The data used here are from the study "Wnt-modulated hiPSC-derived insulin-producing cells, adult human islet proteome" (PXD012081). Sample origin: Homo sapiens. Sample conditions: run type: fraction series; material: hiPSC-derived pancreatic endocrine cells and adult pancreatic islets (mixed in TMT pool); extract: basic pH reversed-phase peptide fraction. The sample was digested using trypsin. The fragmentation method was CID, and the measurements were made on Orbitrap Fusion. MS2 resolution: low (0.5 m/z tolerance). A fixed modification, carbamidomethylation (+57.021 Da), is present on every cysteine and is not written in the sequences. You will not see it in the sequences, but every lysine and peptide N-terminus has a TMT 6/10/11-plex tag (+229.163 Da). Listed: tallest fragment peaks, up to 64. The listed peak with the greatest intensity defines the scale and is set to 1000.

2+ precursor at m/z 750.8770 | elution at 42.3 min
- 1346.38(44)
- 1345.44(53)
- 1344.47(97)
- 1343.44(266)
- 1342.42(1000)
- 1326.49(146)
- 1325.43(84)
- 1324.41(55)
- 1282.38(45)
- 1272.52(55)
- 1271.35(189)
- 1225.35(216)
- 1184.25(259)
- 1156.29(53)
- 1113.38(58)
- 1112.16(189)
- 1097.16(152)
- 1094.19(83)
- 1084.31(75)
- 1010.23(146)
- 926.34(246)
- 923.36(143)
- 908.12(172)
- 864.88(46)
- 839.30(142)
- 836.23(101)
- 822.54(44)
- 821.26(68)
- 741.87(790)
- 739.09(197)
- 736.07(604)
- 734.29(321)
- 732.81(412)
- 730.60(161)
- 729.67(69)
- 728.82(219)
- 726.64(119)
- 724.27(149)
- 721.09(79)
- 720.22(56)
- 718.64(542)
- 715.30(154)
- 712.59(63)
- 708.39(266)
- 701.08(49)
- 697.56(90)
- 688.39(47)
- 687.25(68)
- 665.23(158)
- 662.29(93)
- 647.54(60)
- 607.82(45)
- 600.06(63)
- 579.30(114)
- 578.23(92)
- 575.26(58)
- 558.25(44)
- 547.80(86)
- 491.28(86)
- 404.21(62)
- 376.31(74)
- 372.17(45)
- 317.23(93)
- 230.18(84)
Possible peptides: {"SSSSSSSSWLTR": 0.99}
Mods: only the fixed ones
Calculated mass: 1499.7419 Da
Bond coverage: 10 of 11
Protein match: Emerin (EMD, P50402)
Position in protein: 192-203
Order not shown by the fragments: none
Assignments:
- 575.26: y4
- 662.29: y5
- 836.23: y7
- 923.36: y8
- 1010.23: y9
- 1097.16: y10
- 1184.25: y11
- 317.23: b1
- 404.21: b2
- 491.28: b3
- 578.23: b4
- 665.23: b5
- 839.30: b7
- 926.34: b8
- 1112.16: b9
- 1225.35: b10
- 1326.49: b11
- 372.17: y3-NH3
- 558.25: y4-NH3
- 734.29: b6-H2O
- 821.26: b7-H2O
- 908.12: b8-H2O
- 1094.19: b9-H2O
- 1084.31: a9
- 741.87: parent-H2O^2+